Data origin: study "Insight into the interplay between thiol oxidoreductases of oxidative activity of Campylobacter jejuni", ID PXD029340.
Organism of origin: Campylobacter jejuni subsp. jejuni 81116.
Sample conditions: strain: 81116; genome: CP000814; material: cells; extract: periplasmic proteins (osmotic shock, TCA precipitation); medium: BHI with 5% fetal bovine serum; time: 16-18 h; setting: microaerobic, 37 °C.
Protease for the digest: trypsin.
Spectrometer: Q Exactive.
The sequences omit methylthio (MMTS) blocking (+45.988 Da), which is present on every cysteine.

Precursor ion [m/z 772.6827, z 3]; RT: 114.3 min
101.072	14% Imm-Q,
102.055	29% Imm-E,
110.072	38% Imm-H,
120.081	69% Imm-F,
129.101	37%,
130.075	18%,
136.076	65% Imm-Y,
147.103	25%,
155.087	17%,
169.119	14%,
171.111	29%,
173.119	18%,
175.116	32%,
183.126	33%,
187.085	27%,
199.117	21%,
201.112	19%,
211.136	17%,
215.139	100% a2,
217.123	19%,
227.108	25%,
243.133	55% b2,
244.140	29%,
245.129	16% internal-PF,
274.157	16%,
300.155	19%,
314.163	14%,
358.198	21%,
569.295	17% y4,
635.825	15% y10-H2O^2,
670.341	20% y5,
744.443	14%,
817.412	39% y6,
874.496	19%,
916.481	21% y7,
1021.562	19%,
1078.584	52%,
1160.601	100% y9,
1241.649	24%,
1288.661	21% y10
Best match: LEADSSDYM(ox)QPFVFTHAWR
Probability: 90%
Could also be: none
Mods: oxidation on M9
Formula: C105H146N26O32S
Precursor error: -2.4 ppm
Share of listed intensity explained: 52%
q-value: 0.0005
Precursor neutral mass: 2315.026 Da
Order taken from the database: L1-E2, A3-M9, P11-F12, H16-R19